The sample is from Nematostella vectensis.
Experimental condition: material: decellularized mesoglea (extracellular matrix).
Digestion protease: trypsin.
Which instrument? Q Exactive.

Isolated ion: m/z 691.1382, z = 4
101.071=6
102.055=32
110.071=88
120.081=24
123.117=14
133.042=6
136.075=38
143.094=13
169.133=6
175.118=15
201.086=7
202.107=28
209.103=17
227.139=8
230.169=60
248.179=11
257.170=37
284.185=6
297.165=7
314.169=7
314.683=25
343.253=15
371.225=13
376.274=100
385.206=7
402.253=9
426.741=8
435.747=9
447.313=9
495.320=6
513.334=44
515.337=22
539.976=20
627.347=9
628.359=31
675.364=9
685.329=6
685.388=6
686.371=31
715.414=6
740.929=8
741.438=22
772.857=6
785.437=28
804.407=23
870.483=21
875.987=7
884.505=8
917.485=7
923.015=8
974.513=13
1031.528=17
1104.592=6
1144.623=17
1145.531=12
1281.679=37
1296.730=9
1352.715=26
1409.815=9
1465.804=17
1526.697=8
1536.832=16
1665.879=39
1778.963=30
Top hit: [TMT6plex]-TAIC[Carbamidomethyl]ELGGLHAIAELIEIDHK[TMT6plex]
Match probability: 0.99
Formula: C117[13C]8H207N29[15N]2O36S
Calculated mass: 2760.5250 Da
Species: Nematostella vectensis
Precursor neutral mass: 2760.524 Da
Residues the ladder does not order: T1-A2
Peak labels: 376.274 y1; 110.071 Imm-H; 230.169 intact tag; 513.334 y2; 1665.879 b14; 257.170 y2^2; 1281.679 b10; 102.055 Imm-E; 628.359 y3; 1778.963 b15; 1352.715 b11; 314.683 y3^2; 804.407 b5; 515.337 b3; 741.438 y4; 870.483 y5; 539.976 y12^3; 209.103 int(HA); 1144.623 b9; 1465.804 b12; 1031.528 b8; 1536.832 b13; 371.225 y4^2; 974.513 b7; 1409.815 y10; 402.253 b2; 435.747 y5^2; 675.364 b4; 1296.730 y9; 923.015 y15^2; 740.929 y11^2; 426.741 y5-18^2; 201.086 int(AE); 385.206 int(AIAE); 314.169 int(IAE); 917.485 b6; 133.042 Imm-C(cam); 495.320 y2-18